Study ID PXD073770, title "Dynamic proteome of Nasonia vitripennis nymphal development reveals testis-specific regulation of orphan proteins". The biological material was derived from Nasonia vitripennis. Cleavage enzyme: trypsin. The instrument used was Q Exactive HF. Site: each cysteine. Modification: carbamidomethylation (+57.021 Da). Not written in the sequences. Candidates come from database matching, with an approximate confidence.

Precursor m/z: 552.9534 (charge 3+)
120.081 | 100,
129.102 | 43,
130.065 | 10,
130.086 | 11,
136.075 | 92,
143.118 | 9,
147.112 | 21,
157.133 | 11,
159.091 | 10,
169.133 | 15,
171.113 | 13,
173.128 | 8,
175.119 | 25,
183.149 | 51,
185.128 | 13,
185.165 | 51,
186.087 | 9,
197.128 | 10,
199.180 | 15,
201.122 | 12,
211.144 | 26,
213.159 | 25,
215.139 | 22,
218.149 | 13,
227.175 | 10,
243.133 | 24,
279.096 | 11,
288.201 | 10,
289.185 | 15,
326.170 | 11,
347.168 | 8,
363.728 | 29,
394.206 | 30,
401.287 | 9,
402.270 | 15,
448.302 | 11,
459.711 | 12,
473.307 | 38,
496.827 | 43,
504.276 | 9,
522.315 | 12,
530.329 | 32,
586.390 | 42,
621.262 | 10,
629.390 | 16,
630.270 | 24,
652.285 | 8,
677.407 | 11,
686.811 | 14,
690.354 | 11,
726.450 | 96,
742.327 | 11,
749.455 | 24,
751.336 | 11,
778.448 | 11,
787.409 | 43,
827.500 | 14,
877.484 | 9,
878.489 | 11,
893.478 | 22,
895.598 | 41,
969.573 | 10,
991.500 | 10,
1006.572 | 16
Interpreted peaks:
  147.112 y(1)
  218.149 y(2)
  289.185 y(3)
  402.270 y(4)
  473.307 y(5)
  586.390 y(6)
  749.455 y(7)
  878.489 y(8)
  279.096 b(2)
  129.102 y(1)-H2O
  130.086 y(1)-NH3
  201.122 y(2)-NH3
  136.075 Y immonium
Candidates, best first:
  YDTTLANEYLALAAK (very high, 99%)
Modified residues: none | Elemental formula: C75H117N17O25 | Share of listed intensity explained: 25% | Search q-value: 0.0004 | Neutral mass: 1655.838 Da | Order taken from the database: Y1-D2, T3-N7